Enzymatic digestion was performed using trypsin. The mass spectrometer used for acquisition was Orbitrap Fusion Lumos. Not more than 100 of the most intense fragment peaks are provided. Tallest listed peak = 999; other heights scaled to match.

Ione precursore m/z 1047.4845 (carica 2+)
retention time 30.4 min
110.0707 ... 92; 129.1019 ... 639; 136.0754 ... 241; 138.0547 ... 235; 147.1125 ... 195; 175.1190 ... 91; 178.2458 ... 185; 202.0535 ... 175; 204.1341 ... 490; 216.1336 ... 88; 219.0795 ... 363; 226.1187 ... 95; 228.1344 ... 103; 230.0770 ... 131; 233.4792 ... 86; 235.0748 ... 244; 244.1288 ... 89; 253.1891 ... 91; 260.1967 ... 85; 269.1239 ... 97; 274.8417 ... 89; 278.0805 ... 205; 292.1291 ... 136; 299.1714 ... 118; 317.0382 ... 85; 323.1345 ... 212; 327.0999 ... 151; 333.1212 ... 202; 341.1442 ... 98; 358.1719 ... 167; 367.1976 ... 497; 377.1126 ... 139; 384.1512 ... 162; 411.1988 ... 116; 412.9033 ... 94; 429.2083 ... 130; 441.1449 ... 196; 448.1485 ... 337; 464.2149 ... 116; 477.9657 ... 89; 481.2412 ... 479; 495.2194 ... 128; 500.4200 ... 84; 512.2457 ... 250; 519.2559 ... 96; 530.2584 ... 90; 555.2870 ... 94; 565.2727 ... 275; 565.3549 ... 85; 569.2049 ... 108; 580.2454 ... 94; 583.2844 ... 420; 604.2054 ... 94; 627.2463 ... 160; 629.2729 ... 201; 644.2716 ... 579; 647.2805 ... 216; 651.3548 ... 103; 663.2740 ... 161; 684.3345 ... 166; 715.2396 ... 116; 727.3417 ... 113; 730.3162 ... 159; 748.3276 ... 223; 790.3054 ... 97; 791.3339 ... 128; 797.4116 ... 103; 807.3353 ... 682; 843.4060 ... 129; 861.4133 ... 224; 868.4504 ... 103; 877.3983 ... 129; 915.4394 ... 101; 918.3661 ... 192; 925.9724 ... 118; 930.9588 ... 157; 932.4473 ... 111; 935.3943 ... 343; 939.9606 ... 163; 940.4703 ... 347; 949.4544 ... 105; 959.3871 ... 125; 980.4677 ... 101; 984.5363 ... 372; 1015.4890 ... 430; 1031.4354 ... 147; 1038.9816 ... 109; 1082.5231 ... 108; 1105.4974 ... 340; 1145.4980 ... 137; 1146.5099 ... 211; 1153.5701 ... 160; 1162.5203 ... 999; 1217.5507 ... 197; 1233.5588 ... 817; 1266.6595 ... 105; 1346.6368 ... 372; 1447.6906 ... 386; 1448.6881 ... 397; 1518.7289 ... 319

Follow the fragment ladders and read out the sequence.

Precursor (2+) at m/z 1047.4845: neutral mass 2092.954 Da.

The y ions, taken from the C-terminus, build up from water plus a proton (19.018):
y1 147.1125: +128.0947 = K
y2 204.1341: +57.0216 = G
y3 367.1976: +163.0635 = Y
y4 481.2412: +114.0436 = N
y5 644.2716: +163.0304 = M(+31.99)
y6 807.3353: +163.0637 = Y
y7 935.3943: +128.0590 = Q
y9 1105.4974: +170.1031 = possibly A + V, or G + L/I
y10 1162.5203: +57.0229 = G
y11 1233.5588: +71.0385 = A
y12 1346.6368: +113.0780 = L/I
y13 1447.6906: +101.0538 = T
y14 1518.7289: +71.0383 = A
From the last y ion to the whole peptide (MH+): 575.23 = an unresolved gap

b-ion series, N-terminus onward, starting at 1.007 (a proton):
b2 219.0795: +218.0722 = possibly A + M(+15.99), or M + S
b3 333.1212: +114.0417 = N
b4 448.1485: +115.0273 = D
b6 647.2805: +199.1320 = possibly A + K
b7 748.3276: +101.0471 = T
b8 861.4133: +113.0857 = L/I
b9 932.4473: +71.0340 = A

From b 448.1485, y 1518.7289 and the neutral mass: 128.09 = K

Putting the steps together: <gap 218.0722>NDKATLAG<gap 170.1031>QYM(+31.99)NYGK. This is not a full sequence. Each L may be isoleucine.

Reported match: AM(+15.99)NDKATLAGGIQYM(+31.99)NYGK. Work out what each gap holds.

AM(+15.99) weighs 218.073, for the gap of 218.0722.
GI weighs 170.106, for the gap of 170.1031.
Calculated mass 2092.956 Da; observed 2092.954 Da.

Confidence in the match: 0.90
Explained peaks: 129.1019 is y1-H2O, 136.0754 is Y immonium, 147.1125 is y1, 204.1341 is y2, 216.1336 is int. DK-CO, 219.0795 is b2, 228.1344 is int. GGI, 230.0770 is int. ND, 244.1288 is int. DK, 269.1239 is b3-CH4SO, 278.0805 is int. M(+31.99)N, 292.1291 is int. QY, 299.1714 is int. GIQ, 327.0999 is int. YM(+31.99), 333.1212 is b3, 358.1719 is int. NDK, 367.1976 is y3, 377.1126 is int. M(+15.99)ND, 384.1512 is b4-CH4SO, 429.2083 is int. NDKA, 441.1449 is int. YM(+31.99)N, 448.1485 is b4, 464.2149 is y4-NH3, 481.2412 is y4, 512.2457 is b5-CH4SO, 569.2049 is int. QYM(+31.99)N, 583.2844 is b6-CH4SO, 604.2054 is int. YM(+31.99)NY, 627.2463 is y5-NH3, 629.2729 is b6-H2O, 644.2716 is y5, 647.2805 is b6, 684.3345 is b7-CH4SO, 730.3162 is b7-H2O, 748.3276 is b7, 790.3054 is y6-NH3, 797.4116 is b8-CH4SO, 807.3353 is y6, 843.4060 is b8-H2O, 861.4133 is b8, 868.4504 is b9-CH4SO, 918.3661 is y7-NH3, 932.4473 is b9, 935.3943 is y7, 1015.4890 is precursor-CH4SO²⁺, 1038.9816 is precursor-NH3²⁺, 1105.4974 is y9, 1145.4980 is y10-NH3, 1162.5203 is y10, 1233.5588 is y11, 1346.6368 is y12, 1447.6906 is y13, 1448.6881 is y13+i, 1518.7289 is y14